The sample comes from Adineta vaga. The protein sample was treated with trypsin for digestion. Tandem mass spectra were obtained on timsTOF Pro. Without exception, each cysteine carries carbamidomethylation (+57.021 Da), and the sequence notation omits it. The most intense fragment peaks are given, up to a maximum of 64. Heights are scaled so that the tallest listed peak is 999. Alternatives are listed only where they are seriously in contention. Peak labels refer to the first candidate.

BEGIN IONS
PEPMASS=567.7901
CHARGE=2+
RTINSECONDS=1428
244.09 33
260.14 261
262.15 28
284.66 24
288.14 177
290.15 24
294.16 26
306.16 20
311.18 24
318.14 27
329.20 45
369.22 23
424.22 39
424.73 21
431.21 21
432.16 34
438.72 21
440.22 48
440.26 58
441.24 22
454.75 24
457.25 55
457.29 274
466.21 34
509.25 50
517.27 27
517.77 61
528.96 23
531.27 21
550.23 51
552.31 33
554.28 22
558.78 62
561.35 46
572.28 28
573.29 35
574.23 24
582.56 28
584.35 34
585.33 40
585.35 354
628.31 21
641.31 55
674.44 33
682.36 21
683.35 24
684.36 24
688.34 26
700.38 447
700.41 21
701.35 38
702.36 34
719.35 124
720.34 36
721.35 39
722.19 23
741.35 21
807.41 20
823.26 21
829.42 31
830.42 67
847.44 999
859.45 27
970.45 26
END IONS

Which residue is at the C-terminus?
Residue: lysine (K).

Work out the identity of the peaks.
457.29 y4, 585.35 y5, 700.38 y6, 847.44 y7, 424.22 y7^2, 517.27 y8^2, 288.14 b2, 550.23 b4, 440.26 y4-NH3, 284.66 y5-NH3^2, 682.36 y6-H2O, 683.35 y6-NH3, 829.42 y7-H2O, 830.42 y7-NH3, 970.45 b8-H2O, 260.14 a2, 558.78 precursor-H2O^2, 244.09 internal DQ, 311.18 internal PGR

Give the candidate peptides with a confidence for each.
TWFDQPGRK (0.99)